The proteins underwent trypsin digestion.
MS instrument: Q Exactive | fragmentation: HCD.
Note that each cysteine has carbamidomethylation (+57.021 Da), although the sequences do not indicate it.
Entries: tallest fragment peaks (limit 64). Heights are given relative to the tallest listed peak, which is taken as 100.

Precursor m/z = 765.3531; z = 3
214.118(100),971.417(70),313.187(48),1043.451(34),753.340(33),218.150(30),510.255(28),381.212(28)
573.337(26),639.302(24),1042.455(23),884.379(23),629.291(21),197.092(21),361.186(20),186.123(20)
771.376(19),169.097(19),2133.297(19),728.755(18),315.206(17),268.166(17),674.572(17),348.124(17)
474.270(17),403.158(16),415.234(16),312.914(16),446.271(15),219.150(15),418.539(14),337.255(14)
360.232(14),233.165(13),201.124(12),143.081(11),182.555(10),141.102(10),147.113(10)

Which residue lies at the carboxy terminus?
Lysine, written K.

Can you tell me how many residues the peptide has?
20 amino acid residues.

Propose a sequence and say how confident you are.
VNVFLTDMANFASMNEEYAK 99%

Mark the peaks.
147.113 = y1, 186.123 = a2, 197.092 = b2-NH3, 201.124 = y2-NH3, 214.118 = b2, 218.150 = y2, 313.187 = b3, 348.124 = internal-TDM, 361.186 = internal-NVF, 381.212 = y3, 474.270 = internal-NVFL, 510.255 = y4, 573.337 = b5, 639.302 = y5, 753.340 = y6, 884.379 = y7, 971.417 = y8, 1042.455 = y9

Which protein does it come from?
2-iminobutanoate/2-iminopropanoate deaminase (MMYC01_202350, A0A175WEF5), residues 84 to 103.

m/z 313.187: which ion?
Peak at m/z 313.187, assigned b3: the first 3 residues (VNV), charge 1+.

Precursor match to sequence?
We calculate m/z 765.3538, so the error is -0.9 ppm.